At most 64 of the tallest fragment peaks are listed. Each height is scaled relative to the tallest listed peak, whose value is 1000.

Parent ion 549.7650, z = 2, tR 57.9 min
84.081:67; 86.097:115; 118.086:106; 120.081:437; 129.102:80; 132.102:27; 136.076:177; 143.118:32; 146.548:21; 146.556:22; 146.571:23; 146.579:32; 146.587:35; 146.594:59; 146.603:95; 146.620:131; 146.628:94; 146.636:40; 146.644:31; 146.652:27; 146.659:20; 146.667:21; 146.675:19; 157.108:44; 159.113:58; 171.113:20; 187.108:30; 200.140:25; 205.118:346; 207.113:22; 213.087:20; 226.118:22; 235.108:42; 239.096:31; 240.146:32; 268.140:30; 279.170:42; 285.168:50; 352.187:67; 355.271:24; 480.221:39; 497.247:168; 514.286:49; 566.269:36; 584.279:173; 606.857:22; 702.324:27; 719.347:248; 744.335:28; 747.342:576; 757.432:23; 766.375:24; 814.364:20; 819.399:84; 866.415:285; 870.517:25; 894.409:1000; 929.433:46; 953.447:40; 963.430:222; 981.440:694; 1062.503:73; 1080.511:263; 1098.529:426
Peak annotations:
mz,ion
118.086,y1
205.118,y2
352.187,y3
814.364,y7
285.168,b2
497.247,b4
584.279,b5
747.342,b6
894.409,b7
981.440,b8
187.108,y2-H2O
268.140,b2-NH3
480.221,b4-NH3
566.269,b5-H2O
963.430,b8-H2O
719.347,a6
866.415,a7
953.447,a8
1098.529,precursor
207.113,internal FS-CO
213.087,internal PD
226.118,internal QP
235.108,internal FS
120.081,immonium F
136.076,immonium Y
Match: RQPDSYFSV (prob. 0.99)
Mods: none
Chemical formula: C49H71N13O16
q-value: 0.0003
Source protein: Cysteine protease ATG4B (ATG4B, Q9Y4P1)
Location: 103-111
Taxon: Homo sapiens
Stretches of unproven order: R1-Q2, P3-D4

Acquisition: Taxon: Homo sapiens. Experimental condition: run type: fraction series; strain: SK-N-MC expressing HLA-A*02:01; material: cells; health: Ewing sarcoma; treatment: untreated; extract: HLA class I peptides (bb7.2 immunoprecipitation); fraction: 1. A protease was not used on the sample before the peptides were measured. The mass spectrometer was Orbitrap Fusion.